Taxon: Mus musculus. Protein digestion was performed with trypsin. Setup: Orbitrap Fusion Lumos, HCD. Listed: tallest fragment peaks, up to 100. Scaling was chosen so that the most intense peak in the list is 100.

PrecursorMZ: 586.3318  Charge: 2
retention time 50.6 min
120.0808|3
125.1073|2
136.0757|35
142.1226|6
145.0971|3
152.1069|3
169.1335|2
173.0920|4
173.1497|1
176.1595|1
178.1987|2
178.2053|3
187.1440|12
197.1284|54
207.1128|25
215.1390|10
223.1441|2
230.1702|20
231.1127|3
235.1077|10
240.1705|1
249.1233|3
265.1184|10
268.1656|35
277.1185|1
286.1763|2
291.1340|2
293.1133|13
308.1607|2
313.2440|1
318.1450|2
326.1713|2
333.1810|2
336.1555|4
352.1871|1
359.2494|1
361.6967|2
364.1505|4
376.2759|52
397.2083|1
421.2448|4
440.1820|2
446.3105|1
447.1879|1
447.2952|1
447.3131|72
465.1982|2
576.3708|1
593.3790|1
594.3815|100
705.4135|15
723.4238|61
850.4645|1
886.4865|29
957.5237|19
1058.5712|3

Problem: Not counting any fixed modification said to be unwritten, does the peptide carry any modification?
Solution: Yes. Reportable: a TMT 6/10/11-plex tag on K8.

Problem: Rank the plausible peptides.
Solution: LTAYEFAK(+229.16), 99%

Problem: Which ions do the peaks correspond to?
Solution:
* 120.0808 = imm F
* 136.0757 = imm Y
* 145.0971 = int TA-28
* 173.0920 = int TA
* 187.1440 = a2
* 197.1284 = b2-18
* 207.1128 = int AY-28
* 215.1390 = b2
* 230.1702 = whole tag
* 235.1077 = int AY
* 249.1233 = int EF-28
* 265.1184 = int YE-28
* 268.1656 = b3-18
* 277.1185 = int EF
* 286.1763 = b3
* 293.1133 = int YE
* 318.1450 = int TAY-18
* 336.1555 = int TAY
* 359.2494 = y1-17
* 364.1505 = int AYE
* 376.2759 = y1
* 440.1820 = int YEF
* 447.3131 = y2
* 465.1982 = int TAYE
* 576.3708 = y3-18
* 594.3815 = y3
* 705.4135 = y4-18
* 723.4238 = y4
* 886.4865 = y5
* 957.5237 = y6
* 1058.5712 = y7

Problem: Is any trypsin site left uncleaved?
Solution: Missed cleavages: none.

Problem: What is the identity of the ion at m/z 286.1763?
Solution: At m/z 286.1763 the ion is b3, which denotes the first 3 residues (LTA), charge 1+.